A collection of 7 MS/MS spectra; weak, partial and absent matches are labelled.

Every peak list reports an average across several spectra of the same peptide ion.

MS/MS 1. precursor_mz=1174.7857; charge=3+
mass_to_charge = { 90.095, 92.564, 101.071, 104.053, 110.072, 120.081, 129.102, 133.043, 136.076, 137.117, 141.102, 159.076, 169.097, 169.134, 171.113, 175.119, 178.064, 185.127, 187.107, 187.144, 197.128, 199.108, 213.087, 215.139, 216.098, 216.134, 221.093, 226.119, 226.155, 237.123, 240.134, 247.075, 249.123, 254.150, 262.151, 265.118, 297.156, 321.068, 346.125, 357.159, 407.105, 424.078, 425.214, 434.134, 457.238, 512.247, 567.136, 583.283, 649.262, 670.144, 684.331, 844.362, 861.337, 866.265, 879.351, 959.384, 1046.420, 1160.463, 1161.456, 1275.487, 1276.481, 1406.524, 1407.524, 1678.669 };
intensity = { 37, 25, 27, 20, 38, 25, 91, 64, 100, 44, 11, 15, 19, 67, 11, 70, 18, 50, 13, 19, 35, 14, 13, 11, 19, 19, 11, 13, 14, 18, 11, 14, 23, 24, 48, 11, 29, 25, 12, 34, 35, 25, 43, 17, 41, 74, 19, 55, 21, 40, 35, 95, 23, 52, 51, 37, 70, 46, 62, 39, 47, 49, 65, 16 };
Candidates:
* [+42.0106]-MSKCSADETPVCCCMDVGTIMDNSDC[+57.0215]TASYSR [0.55]
* MSK[+42.0106]CSADETPVCCCMDVGTIMDNSDC[+57.0215]TASYSR [0.35]
The doubt is over which residue is modified.
Matched peaks for the leading candidate: 175.119 y1, 262.151 y2, 425.214 y3, 512.247 y4, 583.283 y5, 684.331 y6, 844.362 y7, 959.384 y8, 1046.420 y9, 1160.463 y10, 1275.487 y11, 1406.524 y12, 346.125 DET internal, 104.053 immonium M, 133.043 immonium C(cam), 136.076 immonium Y, 1161.456 y10 isotope, 1276.481 y11 isotope, 1407.524 y12 isotope

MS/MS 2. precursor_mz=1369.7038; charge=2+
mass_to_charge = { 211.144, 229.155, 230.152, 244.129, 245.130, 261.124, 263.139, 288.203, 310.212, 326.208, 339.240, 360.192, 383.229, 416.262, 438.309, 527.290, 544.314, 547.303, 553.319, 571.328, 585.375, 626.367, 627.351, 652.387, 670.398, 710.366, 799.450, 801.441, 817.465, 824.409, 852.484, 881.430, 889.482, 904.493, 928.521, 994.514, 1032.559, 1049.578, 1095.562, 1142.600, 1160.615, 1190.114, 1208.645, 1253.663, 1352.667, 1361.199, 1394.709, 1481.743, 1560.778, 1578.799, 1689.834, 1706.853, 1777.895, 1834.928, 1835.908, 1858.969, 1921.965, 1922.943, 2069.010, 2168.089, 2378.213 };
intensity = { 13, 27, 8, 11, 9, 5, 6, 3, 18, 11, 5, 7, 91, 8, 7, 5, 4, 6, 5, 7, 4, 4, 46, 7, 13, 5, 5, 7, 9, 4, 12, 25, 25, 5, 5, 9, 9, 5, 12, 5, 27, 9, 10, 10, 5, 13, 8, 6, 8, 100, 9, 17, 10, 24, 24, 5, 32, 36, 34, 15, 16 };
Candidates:
* MTKPIVFSGAQPSGELTIGNYMGALR [0.99]
Calculated mass: 2737.3931 Da
Share of listed intensity explained: 59%
Order not fixed by the main ion series: M1-T2, P4-I5, G14-E15, G23-A24, L25-R26
Matched peaks: 288.203 y2, 416.262 y4, 547.303 y5, 710.366 y6, 824.409 y7, 881.430 y8, 994.514 y9, 1095.562 y10, 1208.645 y11, 1394.709 y13, 1481.743 y14, 1578.799 y15, 1706.853 y16, 1777.895 y17, 1834.928 y18, 2069.010 y20, 2168.089 y21, 2378.213 y23, 1253.663 y24²⁺, 571.328 b5, 670.398 b6, 817.465 b7, 904.493 b8, 1032.559 b10, 1160.615 b11, 1560.778 y15-H2O, 1689.834 y16-NH3, 553.319 b5-H2O, 652.387 b6-H2O, 799.450 b7-H2O, 1142.600 b11-H2O, 1361.199 precursor-NH3²⁺, 211.144 PI internal, 230.152 TK internal, 310.212 PIV internal, 339.240 KPI internal, 438.309 KPIV internal, 544.314 PIVFS internal, 1835.908 y18 isotope

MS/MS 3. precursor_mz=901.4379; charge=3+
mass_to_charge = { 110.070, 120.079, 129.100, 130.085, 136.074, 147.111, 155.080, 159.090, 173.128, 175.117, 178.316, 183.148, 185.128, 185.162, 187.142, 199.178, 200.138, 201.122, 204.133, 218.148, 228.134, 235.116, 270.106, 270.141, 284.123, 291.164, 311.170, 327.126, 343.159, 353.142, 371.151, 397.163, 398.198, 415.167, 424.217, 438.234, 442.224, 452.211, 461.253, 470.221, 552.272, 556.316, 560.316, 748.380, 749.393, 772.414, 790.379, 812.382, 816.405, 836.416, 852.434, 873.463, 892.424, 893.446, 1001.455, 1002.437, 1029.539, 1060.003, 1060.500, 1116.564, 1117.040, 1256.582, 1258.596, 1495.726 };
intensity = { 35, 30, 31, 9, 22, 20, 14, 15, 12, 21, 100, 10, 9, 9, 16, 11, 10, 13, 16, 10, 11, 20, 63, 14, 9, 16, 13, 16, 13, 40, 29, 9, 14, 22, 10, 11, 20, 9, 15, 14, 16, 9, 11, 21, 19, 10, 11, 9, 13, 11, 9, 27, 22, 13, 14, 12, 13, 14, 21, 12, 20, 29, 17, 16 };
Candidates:
* PGDTVLGMN[+0.9840]LAHGGHLTHGSPVN[+0.9840]FSGK [0.99]
Calculated mass: 2701.2918 Da
Share of listed intensity explained: 43%
Order not fixed by the main ion series: P1-G2, G7-L10, A11-H12, G13-H18, P21-N23
Matched peaks: 147.111 y1, 204.133 y2, 291.164 y3, 438.234 y4, 749.393 y7, 836.416 y8, 893.446 y9, 1495.726 y15, 748.380 y15²⁺, 852.434 y17²⁺, 1060.500 y21²⁺, 1117.040 y22²⁺, 155.080 b2, 270.106 b3, 371.151 b4, 470.221 b5, 129.100 y1-H2O, 130.085 y1-NH3, 353.142 b4-H2O, 452.211 b5-H2O, 343.159 a4, 442.224 a5, 110.070 immonium H, 120.079 immonium F

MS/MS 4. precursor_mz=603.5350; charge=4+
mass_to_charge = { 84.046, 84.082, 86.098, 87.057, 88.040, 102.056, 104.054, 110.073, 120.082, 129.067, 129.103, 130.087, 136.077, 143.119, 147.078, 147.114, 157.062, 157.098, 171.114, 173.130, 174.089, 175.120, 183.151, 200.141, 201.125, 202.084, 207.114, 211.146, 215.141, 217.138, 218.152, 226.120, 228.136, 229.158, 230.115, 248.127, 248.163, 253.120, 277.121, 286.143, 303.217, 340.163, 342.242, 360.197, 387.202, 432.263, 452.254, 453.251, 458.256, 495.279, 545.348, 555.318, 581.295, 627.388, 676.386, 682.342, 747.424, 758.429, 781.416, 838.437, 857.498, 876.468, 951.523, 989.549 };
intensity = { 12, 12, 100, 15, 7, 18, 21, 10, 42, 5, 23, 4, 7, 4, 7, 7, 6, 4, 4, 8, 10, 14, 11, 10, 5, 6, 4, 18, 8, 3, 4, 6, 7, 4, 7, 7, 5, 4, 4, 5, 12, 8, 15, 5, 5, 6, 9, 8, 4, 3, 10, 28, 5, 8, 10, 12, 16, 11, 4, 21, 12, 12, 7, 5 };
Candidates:
* NSIEN[+0.9840]HFDTSFELEAMLEKR [0.85]
* N[+0.9840]SIENHFDTSFELEAMLEKR [0.05]
The doubt is over which residue is modified.
Calculated mass: 2410.1111 Da
Share of listed intensity explained: 52%
Order not fixed by the main ion series: N1-S2, I3-E12
Matched peaks for the leading candidate: 175.120 y1, 303.217 y2, 432.263 y3, 545.348 y4, 676.386 y5, 747.424 y6, 876.468 y7, 989.549 y8, 495.279 y8²⁺, 202.084 b2, 87.057 a1, 174.089 a2, 173.130 SI-CO internal, 201.125 SI internal, 277.121 FE internal, 84.046 immonium E-H2O, 84.082 immonium K-NH3, 86.098 immonium L/I, 88.040 immonium D, 102.056 immonium E, 104.054 immonium M, 110.073 immonium H, 120.082 immonium F

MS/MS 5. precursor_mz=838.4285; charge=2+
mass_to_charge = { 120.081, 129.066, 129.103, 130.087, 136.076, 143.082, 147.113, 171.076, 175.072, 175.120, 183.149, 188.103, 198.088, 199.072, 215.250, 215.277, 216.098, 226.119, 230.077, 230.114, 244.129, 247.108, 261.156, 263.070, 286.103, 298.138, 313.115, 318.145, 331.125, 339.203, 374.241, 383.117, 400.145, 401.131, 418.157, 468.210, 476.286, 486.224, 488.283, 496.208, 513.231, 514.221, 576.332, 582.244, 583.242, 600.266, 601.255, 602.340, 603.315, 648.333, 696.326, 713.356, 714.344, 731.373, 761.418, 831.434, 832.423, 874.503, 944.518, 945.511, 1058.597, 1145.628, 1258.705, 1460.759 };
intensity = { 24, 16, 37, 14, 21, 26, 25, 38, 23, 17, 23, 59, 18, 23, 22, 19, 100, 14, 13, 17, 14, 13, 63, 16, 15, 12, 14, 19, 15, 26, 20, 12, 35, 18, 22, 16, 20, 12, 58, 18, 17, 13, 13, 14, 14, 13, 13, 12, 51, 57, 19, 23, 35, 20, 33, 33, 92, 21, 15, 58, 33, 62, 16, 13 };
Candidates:
* NTN[+0.9840]SLSLITQN[+0.9840]NINK [0.90]
* NTN[+0.9840]SLSLITQNN[+0.9840]INK [0.10]
The doubt is over which residue is modified.
Calculated mass: 1674.8424 Da
Share of listed intensity explained: 56%
Order not fixed by the main ion series: N1-T2, T9-Q10
Matched peaks for the leading candidate: 147.113 y1, 261.156 y2, 374.241 y3, 488.283 y4, 603.315 y5, 832.423 y7, 1058.597 y9, 1145.628 y10, 1258.705 y11, 1460.759 y13, 216.098 b2, 331.125 b3, 418.157 b4, 129.103 y1-H2O, 130.087 y1-NH3, 244.129 y2-NH3, 198.088 b2-H2O, 199.072 b2-NH3, 313.115 b3-H2O, 400.145 b4-H2O, 401.131 b4-NH3, 513.231 b5-H2O, 514.221 b5-NH3, 600.266 b6-H2O, 601.255 b6-NH3, 713.356 b7-H2O, 714.344 b7-NH3, 188.103 a2, 230.077 N[+0.9840]N internal, 230.114 TQ internal

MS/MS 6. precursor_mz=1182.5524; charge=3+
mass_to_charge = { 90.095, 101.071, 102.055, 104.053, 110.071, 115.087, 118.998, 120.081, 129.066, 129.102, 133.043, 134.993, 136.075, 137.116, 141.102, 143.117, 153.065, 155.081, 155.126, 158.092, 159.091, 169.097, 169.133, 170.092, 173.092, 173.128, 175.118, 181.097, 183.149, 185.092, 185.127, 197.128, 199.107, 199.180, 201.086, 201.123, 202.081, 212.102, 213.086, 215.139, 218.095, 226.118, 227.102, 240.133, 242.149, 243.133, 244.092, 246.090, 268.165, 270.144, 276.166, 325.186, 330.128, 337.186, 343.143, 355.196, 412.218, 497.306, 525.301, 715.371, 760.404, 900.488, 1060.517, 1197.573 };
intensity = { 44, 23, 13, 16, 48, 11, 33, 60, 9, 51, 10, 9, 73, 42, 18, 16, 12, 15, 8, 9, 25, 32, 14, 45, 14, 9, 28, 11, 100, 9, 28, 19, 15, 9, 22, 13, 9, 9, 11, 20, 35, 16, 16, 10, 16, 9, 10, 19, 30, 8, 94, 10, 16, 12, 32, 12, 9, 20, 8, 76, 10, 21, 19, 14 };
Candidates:
* NMPIGSGLGSSAC[+57.0215]SVVAALMAMNEHC[+57.0215]GKPLNDTR [0.60]
Matched peaks: 175.118 y1, 276.166 y2, 715.371 y6, 900.488 y8, 1060.517 y9, 1197.573 y10, 246.090 b2, 343.143 b3, 158.092 y1-NH3, 218.095 a2, 202.081 GSG internal, 242.149 VAA internal, 268.165 PIG internal, 325.186 PLN internal, 355.196 PIGS internal, 412.218 PIGSG internal, 525.301 PIGSGL internal, 102.055 immonium E, 104.053 immonium M, 110.071 immonium H, 133.043 immonium C(cam)

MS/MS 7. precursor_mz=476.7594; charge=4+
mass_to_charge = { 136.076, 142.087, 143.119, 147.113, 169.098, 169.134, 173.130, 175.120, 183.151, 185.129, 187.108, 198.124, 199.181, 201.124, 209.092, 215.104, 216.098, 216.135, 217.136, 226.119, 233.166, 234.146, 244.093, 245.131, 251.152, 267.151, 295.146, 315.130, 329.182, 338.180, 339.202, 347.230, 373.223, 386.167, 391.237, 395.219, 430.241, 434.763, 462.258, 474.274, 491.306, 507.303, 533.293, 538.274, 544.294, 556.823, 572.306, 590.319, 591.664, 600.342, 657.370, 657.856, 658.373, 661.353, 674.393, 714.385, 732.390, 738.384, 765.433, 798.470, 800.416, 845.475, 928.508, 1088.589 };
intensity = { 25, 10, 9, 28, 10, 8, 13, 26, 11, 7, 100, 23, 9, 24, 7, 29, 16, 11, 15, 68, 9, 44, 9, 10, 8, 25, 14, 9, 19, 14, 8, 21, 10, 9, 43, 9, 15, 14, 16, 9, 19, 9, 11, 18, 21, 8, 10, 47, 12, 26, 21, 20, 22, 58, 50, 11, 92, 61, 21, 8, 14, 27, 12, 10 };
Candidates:
* MN[+0.9840]KSQLIDKIAAGADISK [0.99]
Calculated mass: 1903.0085 Da
Share of listed intensity explained: 37%
Order not fixed by the main ion series: N2-K3, S4-I7, D8-K9
Matched peaks: 147.113 y1, 234.146 y2, 347.230 y3, 462.258 y4, 533.293 y5, 267.151 y5²⁺, 590.319 y6, 661.353 y7, 732.390 y8, 845.475 y9, 1088.589 y11, 765.433 y15²⁺, 591.664 y17³⁺, 657.856 b12²⁺, 216.135 y2-H2O, 572.306 y6-H2O, 714.385 y8-H2O, 244.093 GAD internal, 315.130 AGAD internal, 329.182 SQL internal

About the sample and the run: Sample origin: Escherichia coli. Note that fragmentation was by HCD.